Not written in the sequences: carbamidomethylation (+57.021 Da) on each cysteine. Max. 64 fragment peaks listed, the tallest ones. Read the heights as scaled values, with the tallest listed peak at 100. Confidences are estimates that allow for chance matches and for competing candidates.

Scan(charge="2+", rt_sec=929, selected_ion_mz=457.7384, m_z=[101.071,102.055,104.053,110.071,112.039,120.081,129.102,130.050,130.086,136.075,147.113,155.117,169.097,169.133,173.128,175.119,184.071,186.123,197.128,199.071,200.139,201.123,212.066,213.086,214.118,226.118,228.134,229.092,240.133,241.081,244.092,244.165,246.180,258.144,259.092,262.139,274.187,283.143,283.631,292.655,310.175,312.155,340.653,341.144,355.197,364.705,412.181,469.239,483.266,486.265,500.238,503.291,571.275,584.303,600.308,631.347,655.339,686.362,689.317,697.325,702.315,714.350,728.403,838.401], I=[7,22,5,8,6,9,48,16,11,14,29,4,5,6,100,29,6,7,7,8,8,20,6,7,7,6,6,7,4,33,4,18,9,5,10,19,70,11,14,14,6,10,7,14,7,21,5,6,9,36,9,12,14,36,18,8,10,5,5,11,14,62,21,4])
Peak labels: 175.119 (y1 +R), 274.187 (y2 +V), 486.265 (y4 +PD), 600.308 (y5 +N), 714.350 (y6 +N), 201.123 (b2 +SL), 469.239 (y4-NH3), 697.325 (y6-NH3), 412.181 (b4-NH3), 173.128 (a2), 312.155 (internal-PDV)
Match: SLNNPDVR
Probability: 0.99
Other possibilities: none found
Modified residues: none
Elemental formula: C37H63N13O14
Backbone bonds with an ion: 5 of 7
From protein: ATP-citrate synthase (LOC116302957, A0A6P8IMK3)
Location: 967-974
Neutral mass: 913.462 Da
Residues whose order the peaks leave open: S1-L2, P5-D6

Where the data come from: Source organism: Actinia fragacea. The sample: material: nematocysts; extract: SDT buffer protein extract, trypsin digest. The sample was digested using trypsin. These spectra were measured on Q Exactive HF.